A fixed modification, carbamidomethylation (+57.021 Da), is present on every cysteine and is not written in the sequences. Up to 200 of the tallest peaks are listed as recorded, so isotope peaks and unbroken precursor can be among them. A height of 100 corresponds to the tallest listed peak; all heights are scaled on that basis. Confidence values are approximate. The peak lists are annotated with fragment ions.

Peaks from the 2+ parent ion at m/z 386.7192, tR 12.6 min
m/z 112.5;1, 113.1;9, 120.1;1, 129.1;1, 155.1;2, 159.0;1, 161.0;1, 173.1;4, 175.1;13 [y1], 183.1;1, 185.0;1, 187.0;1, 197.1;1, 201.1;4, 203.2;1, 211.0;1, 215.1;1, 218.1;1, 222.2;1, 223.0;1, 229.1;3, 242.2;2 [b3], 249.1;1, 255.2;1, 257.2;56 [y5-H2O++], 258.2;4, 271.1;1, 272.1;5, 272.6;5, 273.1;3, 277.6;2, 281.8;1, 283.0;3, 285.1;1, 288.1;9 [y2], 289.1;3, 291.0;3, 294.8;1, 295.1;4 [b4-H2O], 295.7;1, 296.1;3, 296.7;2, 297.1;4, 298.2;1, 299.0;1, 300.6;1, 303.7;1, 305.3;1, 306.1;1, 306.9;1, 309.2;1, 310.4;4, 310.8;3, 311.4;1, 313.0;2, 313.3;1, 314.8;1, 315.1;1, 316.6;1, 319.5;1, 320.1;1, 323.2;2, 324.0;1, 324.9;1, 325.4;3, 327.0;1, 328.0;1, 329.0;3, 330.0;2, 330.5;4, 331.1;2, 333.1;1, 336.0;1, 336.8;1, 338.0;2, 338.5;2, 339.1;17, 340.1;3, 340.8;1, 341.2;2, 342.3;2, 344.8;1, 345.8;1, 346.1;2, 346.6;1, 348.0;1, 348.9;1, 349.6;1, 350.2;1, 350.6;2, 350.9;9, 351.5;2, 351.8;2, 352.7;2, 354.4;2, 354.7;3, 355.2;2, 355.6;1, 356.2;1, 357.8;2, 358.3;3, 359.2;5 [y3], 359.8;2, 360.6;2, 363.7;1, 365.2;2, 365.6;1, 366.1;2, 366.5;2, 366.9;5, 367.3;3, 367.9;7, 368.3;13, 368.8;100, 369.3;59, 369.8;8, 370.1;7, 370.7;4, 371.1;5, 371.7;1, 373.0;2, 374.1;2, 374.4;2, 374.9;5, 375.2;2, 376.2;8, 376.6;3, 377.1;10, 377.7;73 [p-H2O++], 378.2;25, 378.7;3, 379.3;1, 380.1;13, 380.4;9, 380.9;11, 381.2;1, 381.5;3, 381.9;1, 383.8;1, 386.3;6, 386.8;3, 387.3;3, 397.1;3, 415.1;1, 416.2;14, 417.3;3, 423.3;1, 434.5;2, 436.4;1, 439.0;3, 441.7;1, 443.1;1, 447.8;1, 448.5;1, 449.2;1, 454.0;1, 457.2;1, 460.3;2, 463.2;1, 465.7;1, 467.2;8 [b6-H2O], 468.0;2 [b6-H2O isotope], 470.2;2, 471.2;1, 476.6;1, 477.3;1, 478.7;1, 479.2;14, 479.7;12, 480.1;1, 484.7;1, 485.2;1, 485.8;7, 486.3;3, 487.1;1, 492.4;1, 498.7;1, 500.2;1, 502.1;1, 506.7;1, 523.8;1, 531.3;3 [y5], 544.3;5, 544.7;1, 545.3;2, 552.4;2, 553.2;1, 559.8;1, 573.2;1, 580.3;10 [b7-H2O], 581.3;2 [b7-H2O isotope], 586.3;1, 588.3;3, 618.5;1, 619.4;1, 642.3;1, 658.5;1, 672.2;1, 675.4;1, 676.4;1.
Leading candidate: PGSATAIR 0.98
PTMs: none
Calculated mass: 771.4239 Da
Mass error: -0.1 ppm
Share of listed intensity explained: 23%
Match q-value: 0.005
Protein match: Microtubule-associated protein 7 (Map7, A0A1L1SUN4)
Species: Mus musculus
Observed mass: 771.424 Da
Order taken from the database: P1-S3, A4-T5

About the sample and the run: Sample species: Mus musculus. Recorded for this sample: material: retina. The sample was digested using trypsin. These are CID spectra acquired on Orbitrap Eclipse. MS2 resolution: low (0.5 m/z tolerance).